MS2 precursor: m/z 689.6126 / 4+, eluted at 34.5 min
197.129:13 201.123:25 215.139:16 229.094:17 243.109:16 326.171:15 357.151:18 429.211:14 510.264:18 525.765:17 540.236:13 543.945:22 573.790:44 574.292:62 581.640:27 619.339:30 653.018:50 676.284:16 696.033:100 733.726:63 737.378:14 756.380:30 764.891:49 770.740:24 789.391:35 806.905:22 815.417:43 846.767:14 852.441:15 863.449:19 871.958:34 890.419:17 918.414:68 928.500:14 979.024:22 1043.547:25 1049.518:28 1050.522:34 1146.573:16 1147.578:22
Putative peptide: SLNNQIETLLTPEGSRKNPARTC(cam)R (strong)
Mods: carbamidomethylation on C23
Mass error: +0.6 ppm
Matched intensity: 68%
Source protein: Collagen alpha-2(I) chain (COL1A2, P08123)
Order not fixed by the main ion series: S1-L2, P12-R24
Peak labels:
m/z 197.129: int(TL-H2O)
m/z 201.123: b2+
m/z 215.139: int(TL)
m/z 229.094: int(NN)
m/z 243.109: int(NQ)
m/z 357.151: int(NNQ)
m/z 429.211: b4+
m/z 510.264: y13+++
m/z 540.236: b5-NH3+
m/z 543.945: y14+++
m/z 574.292: y4-H2O+
m/z 581.640: y15+++
m/z 619.339: y16+++
m/z 653.018: y17+++
m/z 696.033: y18+++
m/z 733.726: y19+++
m/z 756.380: y13-NH3++
m/z 764.891: y13++
m/z 806.905: y14-NH3++
m/z 815.417: y14++
m/z 852.441: y22+++
m/z 863.449: y15-NH3++
m/z 871.958: y15++
m/z 928.500: y16++
m/z 979.024: y17++
m/z 1043.547: y18++

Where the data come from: Source organism: Homo sapiens. Cleavage enzyme: trypsin. Dissociation method: HCD.